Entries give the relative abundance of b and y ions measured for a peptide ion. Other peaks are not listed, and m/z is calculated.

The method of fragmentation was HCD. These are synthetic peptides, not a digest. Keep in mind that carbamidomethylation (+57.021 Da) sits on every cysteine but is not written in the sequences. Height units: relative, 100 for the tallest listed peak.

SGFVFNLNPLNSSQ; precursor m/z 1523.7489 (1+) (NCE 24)
1) 292.129; 1 (b3)
2) 391.198; 1 (b4)
3) 435.183; 2 (y4)
4) 538.266; 2 (b5)
5) 548.267; 1 (y5)
6) 645.320; 100 (y6)
7) 652.309; 2 (b6)
8) 759.363; 37 (y7)
9) 765.393; 9 (b7)
10) 872.447; 7 (y8)
11) 879.436; 23 (b8)
12) 976.489; 3 (b9)
13) 986.490; 9 (y9)
14) 1089.573; 14 (b10)
15) 1133.559; 10 (y10)
16) 1203.616; 15 (b11)
17) 1232.627; 3 (y11)
18) 1290.648; 18 (b12)
19) 1377.680; 9 (b13)
20) 1379.695; 1 (y12)
21) 1436.717; 1 (y13)

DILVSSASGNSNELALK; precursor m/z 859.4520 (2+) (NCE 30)
1) 147.113; 39 (y1)
2) 229.118; 19 (b2)
3) 260.197; 44 (y2)
4) 331.234; 63 (y3)
5) 342.202; 42 (b3)
6) 441.271; 20 (b4)
7) 444.318; 52 (y4)
8) 516.770; 3 (y10++)
9) 573.361; 19 (y5)
10) 687.404; 19 (y6)
11) 774.436; 28 (y7)
12) 888.479; 27 (y8)
13) 945.500; 99 (y9)
14) 1032.532; 100 (y10)
15) 1274.586; 3 (b13)

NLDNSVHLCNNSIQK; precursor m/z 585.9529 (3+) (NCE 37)
1) 138.089; 21 (y2++)
2) 147.113; 92 (y1)
3) 228.134; 47 (b2)
4) 275.171; 62 (y2)
5) 343.161; 10 (b3)
6) 388.255; 22 (y3)
7) 475.287; 22 (y4)
8) 557.277; 100 (y9++)
9) 589.330; 17 (y5)
10) 606.811; 18 (y10++)
11) 650.327; 10 (y11++)
12) 703.373; 29 (y6)
13) 707.349; 23 (y12++)
14) 764.862; 28 (y13++)
15) 863.404; 87 (y7)
16) 976.488; 78 (y8)
17) 1113.547; 68 (y9)

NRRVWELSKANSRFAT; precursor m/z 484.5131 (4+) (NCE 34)
1) 120.066; 100 (y1)
2) 191.103; 3 (y2)
3) 214.130; 6 (b3++)
4) 356.704; 4 (b5++)
5) 414.235; 37 (b10+++)
6) 421.225; 47 (b6++)
7) 447.743; 36 (y8++)
8) 452.249; 7 (b11+++)
9) 477.767; 22 (b7++)
10) 491.259; 5 (y9++)
11) 494.272; 10 (y4)
12) 521.283; 74 (b8++)
13) 533.294; 27 (b13+++)
14) 547.801; 9 (y10++)
15) 581.304; 47 (y5)
16) 582.317; 23 (b14+++)
17) 585.331; 83 (b9++)
18) 605.996; 29 (b15+++)
19) 612.323; 19 (y11++)
20) 620.849; 9 (b10++)
21) 695.347; 64 (y6)
22) 705.362; 5 (y12++)
23) 766.384; 33 (y7)

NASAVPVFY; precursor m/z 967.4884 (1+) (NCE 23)
1) 186.087; 1 (b2)
2) 273.119; 1 (b3)
3) 329.150; 8 (y2)
4) 344.156; 12 (b4)
5) 428.218; 1 (y3)
6) 443.225; 25 (b5)
7) 525.271; 100 (y4)
8) 540.278; 3 (b6)
9) 624.339; 6 (y5)
10) 639.346; 7 (b7)
11) 695.376; 1 (y6)
12) 782.408; 1 (y7)
13) 786.414; 9 (b8)
14) 853.445; 1 (y8)